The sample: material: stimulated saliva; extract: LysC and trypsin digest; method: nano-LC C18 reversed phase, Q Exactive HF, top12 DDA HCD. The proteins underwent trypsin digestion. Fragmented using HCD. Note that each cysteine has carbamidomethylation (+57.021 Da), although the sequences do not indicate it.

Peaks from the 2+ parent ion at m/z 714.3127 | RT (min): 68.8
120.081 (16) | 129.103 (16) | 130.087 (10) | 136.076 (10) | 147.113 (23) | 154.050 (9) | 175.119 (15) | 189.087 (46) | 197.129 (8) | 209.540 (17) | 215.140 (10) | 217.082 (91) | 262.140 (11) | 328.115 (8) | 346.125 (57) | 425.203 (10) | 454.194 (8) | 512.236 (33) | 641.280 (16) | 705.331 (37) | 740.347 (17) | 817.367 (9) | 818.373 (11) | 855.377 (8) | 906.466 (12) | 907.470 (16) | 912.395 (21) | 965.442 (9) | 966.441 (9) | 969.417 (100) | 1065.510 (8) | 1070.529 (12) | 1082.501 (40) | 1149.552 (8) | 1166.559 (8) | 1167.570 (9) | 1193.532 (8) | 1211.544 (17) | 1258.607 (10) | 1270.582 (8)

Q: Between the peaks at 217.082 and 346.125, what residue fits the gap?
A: For a gap of 129.043, the match is glutamine (Q) with deamidation, with residue mass 129.043.

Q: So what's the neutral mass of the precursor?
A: Using (m/z − 1.00728) × 2, the mass is 1426.611 Da.

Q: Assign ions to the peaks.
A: y1-H2O (129.103), y1-NH3 (130.087), imm(Y) (136.076), y1 (147.113), a2 (189.087), b2 (217.082), y2 (262.140), b3-H2O (328.115), b3 (346.125), y3 (425.203), y4 (512.236), y5 (641.280), y6 (740.347), y7 (855.377), y8 (912.395), y9 (969.417), y10 (1082.501), y11-H2O (1193.532), y11 (1211.544)

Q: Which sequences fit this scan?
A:
1. SEQ(+0.98)LGGDVESYDK: confident

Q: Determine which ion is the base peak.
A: m/z 969.417 is identified as y9, representing the last 9 residues (GGDVESYDK), charge 1+.

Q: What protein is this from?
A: Mucin-5B (MUC5B, Q9HC84), residues 1520 to 1532.

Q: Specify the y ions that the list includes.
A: y1, y2, y3, y4, y5, y6, y7, y8, y9, y10 and y11.

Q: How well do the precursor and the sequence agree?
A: Error in ppm: +0.6 (calculated m/z 714.3123).